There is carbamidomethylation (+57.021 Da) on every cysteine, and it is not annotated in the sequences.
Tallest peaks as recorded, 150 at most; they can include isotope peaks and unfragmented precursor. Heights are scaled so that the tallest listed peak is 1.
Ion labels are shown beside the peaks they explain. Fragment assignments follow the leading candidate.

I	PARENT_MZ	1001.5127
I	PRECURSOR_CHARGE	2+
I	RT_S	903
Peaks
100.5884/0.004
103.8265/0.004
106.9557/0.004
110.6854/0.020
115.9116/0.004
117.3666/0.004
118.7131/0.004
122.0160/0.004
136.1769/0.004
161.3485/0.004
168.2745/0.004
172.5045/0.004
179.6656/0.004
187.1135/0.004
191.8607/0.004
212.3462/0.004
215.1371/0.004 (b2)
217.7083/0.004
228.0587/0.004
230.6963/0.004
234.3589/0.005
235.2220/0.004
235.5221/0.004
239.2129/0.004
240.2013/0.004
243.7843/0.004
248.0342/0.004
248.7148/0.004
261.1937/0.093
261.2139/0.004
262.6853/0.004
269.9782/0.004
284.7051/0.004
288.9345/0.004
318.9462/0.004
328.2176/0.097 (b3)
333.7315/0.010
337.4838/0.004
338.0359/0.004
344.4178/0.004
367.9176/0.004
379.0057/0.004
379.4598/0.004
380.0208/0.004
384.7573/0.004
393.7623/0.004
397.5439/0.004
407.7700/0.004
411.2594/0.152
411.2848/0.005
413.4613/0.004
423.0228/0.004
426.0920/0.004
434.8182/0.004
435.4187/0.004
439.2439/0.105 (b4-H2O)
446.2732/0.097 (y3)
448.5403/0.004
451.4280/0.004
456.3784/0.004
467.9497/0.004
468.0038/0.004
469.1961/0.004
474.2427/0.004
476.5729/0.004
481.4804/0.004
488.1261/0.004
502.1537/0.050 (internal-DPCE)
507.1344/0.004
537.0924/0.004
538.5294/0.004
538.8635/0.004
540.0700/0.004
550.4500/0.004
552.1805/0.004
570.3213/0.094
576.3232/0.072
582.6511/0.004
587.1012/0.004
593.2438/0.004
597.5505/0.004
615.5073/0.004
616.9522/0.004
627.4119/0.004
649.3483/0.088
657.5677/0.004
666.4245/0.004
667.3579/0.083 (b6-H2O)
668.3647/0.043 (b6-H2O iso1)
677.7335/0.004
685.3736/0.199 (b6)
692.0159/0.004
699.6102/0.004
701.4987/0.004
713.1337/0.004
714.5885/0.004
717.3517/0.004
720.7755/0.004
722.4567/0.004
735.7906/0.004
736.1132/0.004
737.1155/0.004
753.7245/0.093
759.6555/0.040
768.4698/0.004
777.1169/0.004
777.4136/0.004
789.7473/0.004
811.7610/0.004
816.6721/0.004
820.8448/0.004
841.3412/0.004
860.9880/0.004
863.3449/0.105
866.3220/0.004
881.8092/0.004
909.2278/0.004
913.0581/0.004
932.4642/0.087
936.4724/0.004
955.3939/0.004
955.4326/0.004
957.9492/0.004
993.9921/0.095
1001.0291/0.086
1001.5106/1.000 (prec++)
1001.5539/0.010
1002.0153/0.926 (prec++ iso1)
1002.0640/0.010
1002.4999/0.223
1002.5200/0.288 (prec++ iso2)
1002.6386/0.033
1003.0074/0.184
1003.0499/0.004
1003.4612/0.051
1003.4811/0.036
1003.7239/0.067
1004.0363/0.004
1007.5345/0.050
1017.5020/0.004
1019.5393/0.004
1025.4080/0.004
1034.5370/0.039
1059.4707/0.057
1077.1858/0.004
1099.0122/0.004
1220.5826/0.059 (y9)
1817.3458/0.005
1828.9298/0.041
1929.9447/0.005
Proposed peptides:
  TILELDPCEDKIEWIK - very likely, 85%
PTMs: only the fixed ones
Formula: C90H144N20O29S
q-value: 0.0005
From protein: Ropporin-1-like protein (Ropn1l, Q9EQ00)
Residues: 113-128
Precursor neutral mass: 2001.011 Da

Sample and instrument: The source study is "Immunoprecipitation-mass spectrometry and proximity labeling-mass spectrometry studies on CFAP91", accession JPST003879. The sample under study is from Mus musculus. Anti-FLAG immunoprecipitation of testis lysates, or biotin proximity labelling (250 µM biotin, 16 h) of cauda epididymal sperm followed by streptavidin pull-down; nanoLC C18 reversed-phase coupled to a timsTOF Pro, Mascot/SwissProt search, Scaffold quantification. Recorded for this sample: method: nanoLC-MS/MS, timsTOF Pro. Peptides were generated by digestion with trypsin.